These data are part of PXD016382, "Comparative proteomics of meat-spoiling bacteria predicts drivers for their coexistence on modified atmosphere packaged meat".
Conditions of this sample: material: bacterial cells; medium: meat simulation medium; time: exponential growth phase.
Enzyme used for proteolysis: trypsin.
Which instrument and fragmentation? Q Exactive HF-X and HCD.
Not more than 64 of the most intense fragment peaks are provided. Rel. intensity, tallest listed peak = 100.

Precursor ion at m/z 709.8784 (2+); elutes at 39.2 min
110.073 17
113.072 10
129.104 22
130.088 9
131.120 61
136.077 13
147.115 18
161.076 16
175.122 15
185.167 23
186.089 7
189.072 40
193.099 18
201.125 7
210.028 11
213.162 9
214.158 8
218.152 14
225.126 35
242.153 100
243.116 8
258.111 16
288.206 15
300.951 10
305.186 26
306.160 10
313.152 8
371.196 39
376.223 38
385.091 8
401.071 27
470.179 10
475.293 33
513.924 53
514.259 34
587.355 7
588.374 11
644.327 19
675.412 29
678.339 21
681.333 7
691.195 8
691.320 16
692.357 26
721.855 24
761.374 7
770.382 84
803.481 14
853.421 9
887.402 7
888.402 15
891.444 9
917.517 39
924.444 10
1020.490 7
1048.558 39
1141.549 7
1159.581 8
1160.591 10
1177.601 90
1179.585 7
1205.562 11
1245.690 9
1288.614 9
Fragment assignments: 129.104 = y1-H2O, 130.088 = y1-NH3, 147.115 = y1, 185.167 = internal IV-CO, 201.125 = y2-NH3, 213.162 = internal IV, 214.158 = a2, 218.152 = y2, 225.126 = b2-NH3, 242.153 = b2, 258.111 = internal QE, 305.186 = y3, 371.196 = b3, 376.223 = y4, 475.293 = y5, 588.374 = y6, 644.327 = y12-H2O 2+, 675.412 = y7, 917.517 = y9, 1048.558 = y10, 1159.581 = y11-H2O, 1160.591 = y11-H2O M+1, 1177.601 = y11
Peptide matches:
1) LQEMNQSIVASAK, firm
PTMs: none
Chemical formula: C59H103N17O21S
Precursor error: +13.2 ppm
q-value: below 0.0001